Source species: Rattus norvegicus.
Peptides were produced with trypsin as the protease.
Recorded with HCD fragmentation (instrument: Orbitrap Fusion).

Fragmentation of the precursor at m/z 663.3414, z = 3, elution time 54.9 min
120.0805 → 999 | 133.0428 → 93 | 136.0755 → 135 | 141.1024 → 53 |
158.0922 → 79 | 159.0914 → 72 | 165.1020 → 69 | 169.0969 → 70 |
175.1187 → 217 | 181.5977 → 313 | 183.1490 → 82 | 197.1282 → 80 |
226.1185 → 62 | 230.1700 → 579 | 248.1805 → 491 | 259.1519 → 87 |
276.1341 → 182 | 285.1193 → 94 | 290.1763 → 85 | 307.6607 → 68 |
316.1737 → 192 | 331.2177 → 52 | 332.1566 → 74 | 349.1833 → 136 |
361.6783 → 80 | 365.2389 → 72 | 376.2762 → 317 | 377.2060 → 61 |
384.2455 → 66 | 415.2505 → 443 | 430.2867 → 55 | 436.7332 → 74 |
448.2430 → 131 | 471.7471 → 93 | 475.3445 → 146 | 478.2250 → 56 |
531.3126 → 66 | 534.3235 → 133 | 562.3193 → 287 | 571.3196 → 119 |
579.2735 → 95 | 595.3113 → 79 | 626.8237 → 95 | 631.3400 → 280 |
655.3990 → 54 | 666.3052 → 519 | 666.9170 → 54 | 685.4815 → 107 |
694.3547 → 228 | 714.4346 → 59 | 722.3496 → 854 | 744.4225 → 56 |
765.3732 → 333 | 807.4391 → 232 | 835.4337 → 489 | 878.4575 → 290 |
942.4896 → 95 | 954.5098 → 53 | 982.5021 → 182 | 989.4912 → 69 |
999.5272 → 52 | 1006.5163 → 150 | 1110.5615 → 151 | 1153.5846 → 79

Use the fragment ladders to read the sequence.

A precursor at m/z 663.3414 with charge 3+ means a neutral mass of 1987.002 Da.

y fragments, read from the C-terminus, starting with one water and one proton (19.018):
y1 175.1187: +156.1009 = R
y3 349.1833: +174.0646 = perhaps S + S
y4 478.2250: +129.0417 = E
y5 579.2735: +101.0485 = T
y6 666.3052: +87.0317 = S
y7 765.3732: +99.0680 = V
y8 878.4575: +113.0843 = L/I
y9 1006.5163: +128.0588 = Q
y10 1153.5846: +147.0683 = F
Gap from the last y ion to MH+: 834.43 = a gap that this step does not resolve

b-ion series, N-terminus onward, starting at 1.007 (a proton):
b2 415.2505: +414.2432 = maybe A + N, or G + Q, after taking off the terminal +229.16; order not shown
b3 562.3193: +147.0688 = F
b4 722.3496: +160.0303 = C(+57.02)
b5 835.4337: +113.0841 = L/I
b6 982.5021: +147.0684 = F
b7 1110.5615: +128.0594 = Q

What the steps support is {414.2432}FC[+57.0215]LFQLVSTE{174.0646}R; they leave the rest open. L stands for leucine or isoleucine, which have the same mass.

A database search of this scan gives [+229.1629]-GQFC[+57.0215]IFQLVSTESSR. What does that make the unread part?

Gap 414.2432 -> [+229.1629]-GQ (414.243)
Gap 174.0646 -> SS (174.064)
Total: 1987.004 Da calculated, 1987.002 Da from the precursor.

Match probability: 99%
Fragment annotation: 175.1187 y1; 349.1833 y3; 478.2250 y4; 579.2735 y5; 666.3052 y6; 765.3732 y7; 878.4575 y8; 1006.5163 y9; 1153.5846 y10; 415.2505 b2; 562.3193 b3; 722.3496 b4; 835.4337 b5; 982.5021 b6; 1110.5615 b7; 158.0922 y1-NH3; 332.1566 y3-NH3; 989.4912 y9-NH3; 534.3235 a3; 694.3547 a4; 807.4391 a5; 954.5098 a6; 276.1341 int(QF); 120.0805 immonium F; 133.0428 immonium C(cam); 230.1700 intact tag